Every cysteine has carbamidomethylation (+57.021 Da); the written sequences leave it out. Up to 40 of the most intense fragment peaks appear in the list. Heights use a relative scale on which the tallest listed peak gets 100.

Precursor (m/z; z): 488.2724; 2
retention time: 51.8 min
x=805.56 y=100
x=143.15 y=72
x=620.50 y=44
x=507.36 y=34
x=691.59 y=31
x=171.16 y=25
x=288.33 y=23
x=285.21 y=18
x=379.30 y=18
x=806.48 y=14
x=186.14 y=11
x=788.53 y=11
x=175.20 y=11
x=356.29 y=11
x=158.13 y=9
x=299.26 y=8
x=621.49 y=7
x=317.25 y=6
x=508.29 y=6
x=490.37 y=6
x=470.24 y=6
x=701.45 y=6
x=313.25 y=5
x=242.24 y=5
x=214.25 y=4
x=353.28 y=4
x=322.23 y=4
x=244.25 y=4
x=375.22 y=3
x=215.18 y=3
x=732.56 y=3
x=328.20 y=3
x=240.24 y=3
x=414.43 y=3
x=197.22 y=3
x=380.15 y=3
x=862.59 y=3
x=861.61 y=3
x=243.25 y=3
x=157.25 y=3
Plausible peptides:
1. AVNALQGFR | 99%
Modified residues: none
Theoretical neutral mass: 974.5298 Da
Share of listed intensity explained: 79%
From protein: Small ribosomal subunit protein uS9 (rpsI, Q9RXY0)
Protein's organism: Deinococcus radiodurans
Precursor neutral mass: 974.530 Da
Order not shown by the fragments: A1-V2
Labelled peaks:
143.15: a(2)
157.25: y(1)-18
158.13: y(1)-17
171.16: b(2)
175.20: y(1)
285.21: b(3)
322.23: y(2)
356.29: b(4)
379.30: y(3)
380.15: y(3) 13C
490.37: y(4)-17
507.36: y(4)
508.29: y(4) 13C
620.50: y(5)
621.49: y(5) 13C
691.59: y(6)
788.53: y(7)-17
805.56: y(7)
806.48: y(7) 13C

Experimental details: The proteins were cleaved with trypsin. The spectra were recorded with HCD fragmentation. Expect fragment mass errors of up to 0.5 m/z.